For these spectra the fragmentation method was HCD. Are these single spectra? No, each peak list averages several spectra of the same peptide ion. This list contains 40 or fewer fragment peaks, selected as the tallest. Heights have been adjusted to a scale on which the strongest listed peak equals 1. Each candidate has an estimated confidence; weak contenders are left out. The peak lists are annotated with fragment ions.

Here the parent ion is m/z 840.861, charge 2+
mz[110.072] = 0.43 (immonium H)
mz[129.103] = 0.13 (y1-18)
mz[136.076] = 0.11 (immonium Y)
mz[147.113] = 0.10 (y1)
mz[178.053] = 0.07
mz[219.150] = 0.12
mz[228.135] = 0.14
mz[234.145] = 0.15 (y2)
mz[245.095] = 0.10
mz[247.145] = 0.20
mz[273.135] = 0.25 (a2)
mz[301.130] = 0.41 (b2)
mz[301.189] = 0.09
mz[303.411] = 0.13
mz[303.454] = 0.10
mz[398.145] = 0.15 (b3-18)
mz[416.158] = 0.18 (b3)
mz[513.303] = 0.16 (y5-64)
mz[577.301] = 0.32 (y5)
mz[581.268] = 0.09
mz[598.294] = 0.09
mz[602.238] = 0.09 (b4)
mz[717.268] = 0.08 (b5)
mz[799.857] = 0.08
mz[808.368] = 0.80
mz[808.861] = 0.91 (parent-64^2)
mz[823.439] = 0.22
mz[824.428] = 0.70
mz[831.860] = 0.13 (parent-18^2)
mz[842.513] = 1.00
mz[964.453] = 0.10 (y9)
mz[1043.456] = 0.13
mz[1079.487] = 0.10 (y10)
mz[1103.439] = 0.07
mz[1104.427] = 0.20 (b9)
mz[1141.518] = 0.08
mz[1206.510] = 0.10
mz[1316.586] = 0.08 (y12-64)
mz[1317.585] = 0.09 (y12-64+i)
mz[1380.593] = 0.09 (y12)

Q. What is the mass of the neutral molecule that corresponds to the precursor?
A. Multiplying (m/z − 1.00728) by 2 gives a neutral mass of 1679.707 Da.

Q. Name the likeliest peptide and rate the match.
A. HYDWN(deam)GAMQPM(ox)VSK [99%]

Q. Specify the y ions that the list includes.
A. y1, y2, y5, y9, y10 and y12.

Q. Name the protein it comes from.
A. Penicillin-binding protein activator LpoB (lpoB, P0AB38), residues 77 to 90.

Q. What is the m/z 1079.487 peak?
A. The identity of the m/z 1079.487 peak is y10: the last 10 residues (NGAMQPMVSK), charge 1+.